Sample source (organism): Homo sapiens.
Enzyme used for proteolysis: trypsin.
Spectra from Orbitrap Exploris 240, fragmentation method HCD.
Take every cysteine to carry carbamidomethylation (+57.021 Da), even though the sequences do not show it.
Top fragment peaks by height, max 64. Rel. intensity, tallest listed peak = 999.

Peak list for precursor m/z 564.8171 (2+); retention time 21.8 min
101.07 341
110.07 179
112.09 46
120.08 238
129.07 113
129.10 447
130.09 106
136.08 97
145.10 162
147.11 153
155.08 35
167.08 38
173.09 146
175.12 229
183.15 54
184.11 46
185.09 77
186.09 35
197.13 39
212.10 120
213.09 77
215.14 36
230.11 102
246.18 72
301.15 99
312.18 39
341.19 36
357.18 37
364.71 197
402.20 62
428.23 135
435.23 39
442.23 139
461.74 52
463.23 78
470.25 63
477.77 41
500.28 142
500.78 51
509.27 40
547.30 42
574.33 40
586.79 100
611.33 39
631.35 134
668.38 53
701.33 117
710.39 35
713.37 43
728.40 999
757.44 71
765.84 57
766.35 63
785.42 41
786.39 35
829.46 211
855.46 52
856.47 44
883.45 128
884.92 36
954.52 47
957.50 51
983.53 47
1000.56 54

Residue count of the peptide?
Peptide length = 11 residues.

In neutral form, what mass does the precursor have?
1127.620 Da, i.e. (m/z − 1.00728) × 2.

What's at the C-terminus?
K (lysine).

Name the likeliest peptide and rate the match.
GAGSVFRAHVK
ID confidence: almost certain, 98%

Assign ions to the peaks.
ion	m/z
a2	101.07
immonium H	110.07
immonium R-NH3	112.09
immonium F	120.08
b2	129.07
y1-H2O	129.10
y1-NH3	130.09
y1	147.11
b3	186.09
y2	246.18
b9^2	442.23
y6	757.44
a9	855.46
b9	883.45
y9-NH3	983.53
y9	1000.56